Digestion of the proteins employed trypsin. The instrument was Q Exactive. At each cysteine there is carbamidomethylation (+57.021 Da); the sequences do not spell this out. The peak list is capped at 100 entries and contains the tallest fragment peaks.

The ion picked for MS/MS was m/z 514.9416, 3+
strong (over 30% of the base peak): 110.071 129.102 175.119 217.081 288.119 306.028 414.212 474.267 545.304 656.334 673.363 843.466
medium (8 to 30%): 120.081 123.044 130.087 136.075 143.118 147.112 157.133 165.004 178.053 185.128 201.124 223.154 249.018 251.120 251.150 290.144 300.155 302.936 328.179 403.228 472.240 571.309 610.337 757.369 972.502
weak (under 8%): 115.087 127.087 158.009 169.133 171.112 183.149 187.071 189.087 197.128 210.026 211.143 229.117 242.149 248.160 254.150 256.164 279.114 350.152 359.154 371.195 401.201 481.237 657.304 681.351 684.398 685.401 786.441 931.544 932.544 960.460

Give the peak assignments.
* 545.304 = y5
* 673.363 = y6
* 474.267 = y4
* 175.119 = y1
* 288.119 = b3
* 217.081 = b2
* 656.334 = y6-17
* 843.466 = y8
* 472.240 = b5
* 403.228 = y3
* 757.369 = b8
* 972.502 = y9
* 571.309 = b6
* 143.118 = internal-AV-28
* 157.133 = internal-AL-28
* 290.144 = y2
* 328.179 = y6-18(2+)
* 300.155 = internal-DAL
* 185.128 = internal-AL
* 201.124 = internal-VE-28
* 401.201 = b4
* 171.112 = internal-AV
* 256.164 = internal-ALA
* 229.117 = internal-VE
* 242.149 = internal-LQ
* 189.087 = a2
* 187.071 = internal-DA
* 786.441 = y7

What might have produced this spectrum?
1) TDALAVEGLQAAIDR (confidence 0.99)